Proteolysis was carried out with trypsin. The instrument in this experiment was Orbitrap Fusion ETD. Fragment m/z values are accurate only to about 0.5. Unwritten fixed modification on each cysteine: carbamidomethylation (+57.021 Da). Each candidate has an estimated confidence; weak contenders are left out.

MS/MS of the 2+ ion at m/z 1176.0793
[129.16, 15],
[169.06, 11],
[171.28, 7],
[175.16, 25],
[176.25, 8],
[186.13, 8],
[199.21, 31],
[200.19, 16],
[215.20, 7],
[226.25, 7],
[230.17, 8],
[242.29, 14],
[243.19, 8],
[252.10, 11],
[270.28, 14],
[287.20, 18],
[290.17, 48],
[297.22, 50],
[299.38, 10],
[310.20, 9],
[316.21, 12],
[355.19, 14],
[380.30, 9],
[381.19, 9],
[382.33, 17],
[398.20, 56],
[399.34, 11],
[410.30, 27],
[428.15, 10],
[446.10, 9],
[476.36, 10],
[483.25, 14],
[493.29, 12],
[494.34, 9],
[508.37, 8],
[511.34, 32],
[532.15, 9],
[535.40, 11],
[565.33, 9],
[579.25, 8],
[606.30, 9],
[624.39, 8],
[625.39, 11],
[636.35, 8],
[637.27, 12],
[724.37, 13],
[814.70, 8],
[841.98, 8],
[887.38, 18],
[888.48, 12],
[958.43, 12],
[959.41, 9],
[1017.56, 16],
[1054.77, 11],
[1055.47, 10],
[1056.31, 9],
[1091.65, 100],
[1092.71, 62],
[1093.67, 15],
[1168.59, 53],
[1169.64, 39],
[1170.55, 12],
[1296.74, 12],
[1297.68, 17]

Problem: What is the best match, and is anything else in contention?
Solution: TPAQLISDNDKPLAYGYVDDR
Certainty: 99%

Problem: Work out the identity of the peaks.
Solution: 175.16 [y(1)] | 290.17 [y(2)] | 724.37 [y(6)] | 887.38 [y(7)] | 958.43 [y(8)] | 1168.59 [y(10)] | 1296.74 [y(11)] | 199.21 [b(2)] | 270.28 [b(3)] | 398.20 [b(4)] | 511.34 [b(5)] | 624.39 [b(6)] | 1055.47 [b(10)] | 252.10 [b(3)-H2O] | 380.30 [b(4)-H2O] | 493.29 [b(5)-H2O] | 606.30 [b(6)-H2O] | 171.28 [a(2)] | 242.29 [a(3)] | 483.25 [a(5)] | 399.34 [b(4) 13C] | 888.48 [y(7) 13C] | 959.41 [y(8) 13C] | 1169.64 [y(10) 13C]

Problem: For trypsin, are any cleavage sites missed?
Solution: No site was missed.